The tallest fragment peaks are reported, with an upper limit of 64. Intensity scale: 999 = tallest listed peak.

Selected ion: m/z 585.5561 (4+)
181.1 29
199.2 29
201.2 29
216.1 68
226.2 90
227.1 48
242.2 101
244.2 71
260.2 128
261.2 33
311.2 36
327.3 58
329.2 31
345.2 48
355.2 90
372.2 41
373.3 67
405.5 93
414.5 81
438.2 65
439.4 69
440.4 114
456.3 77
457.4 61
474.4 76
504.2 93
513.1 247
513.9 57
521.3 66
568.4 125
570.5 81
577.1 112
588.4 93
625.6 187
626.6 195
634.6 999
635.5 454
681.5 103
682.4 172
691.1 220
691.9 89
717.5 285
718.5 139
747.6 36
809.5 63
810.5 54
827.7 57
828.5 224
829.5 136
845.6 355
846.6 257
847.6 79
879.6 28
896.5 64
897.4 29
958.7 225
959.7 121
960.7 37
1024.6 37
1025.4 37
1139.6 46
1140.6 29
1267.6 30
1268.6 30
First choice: KPFGHN[Deamidated]QSQQDILQENTILK
Reliability: low
Runners-up: KPFGHNQ[Deamidated]SQQDILQENTILK - very low; KPFGHNQSQ[Deamidated]QDILQENTILK - very low
Too few site-determining ions to place the modification firmly.
Observed mass: 2338.195 Da
Assigned peaks (first sequence): 634.6 b11^2+, 845.6 y7, 717.5 y6, 958.7 y8, 828.5 y7-NH3, 682.4 b6, 718.5 y6 iso1, 260.2 y2, 568.4 b10-H2O^2+, 959.7 y8 iso1, 242.2 y2-H2O, 588.4 y5, 226.2 b2, 570.5 y5-H2O, 474.4 y4, 373.3 b3, 810.5 b7, 1025.4 b9, 1268.6 b11

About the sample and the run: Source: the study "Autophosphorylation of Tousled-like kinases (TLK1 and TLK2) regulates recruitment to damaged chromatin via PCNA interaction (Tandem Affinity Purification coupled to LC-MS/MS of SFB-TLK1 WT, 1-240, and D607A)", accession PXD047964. The origin of the sample is Homo sapiens. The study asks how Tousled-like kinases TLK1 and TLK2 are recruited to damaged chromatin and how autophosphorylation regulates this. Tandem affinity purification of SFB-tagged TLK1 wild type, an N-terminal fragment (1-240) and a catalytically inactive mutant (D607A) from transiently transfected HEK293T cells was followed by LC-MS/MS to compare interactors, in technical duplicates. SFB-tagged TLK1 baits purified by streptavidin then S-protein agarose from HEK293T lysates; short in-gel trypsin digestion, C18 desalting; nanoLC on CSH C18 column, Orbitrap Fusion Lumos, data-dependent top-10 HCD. Sample details: strain: HEK293T; material: cells; treatment: tandem affinity purification with SFB-TLK1 bait; extract: streptavidin and S-protein affinity purified complexes. Protein cleavage by trypsin. Mass spectrometer: Orbitrap Fusion Lumos. Low-resolution MS/MS; allow 0.5 m/z on fragment masses.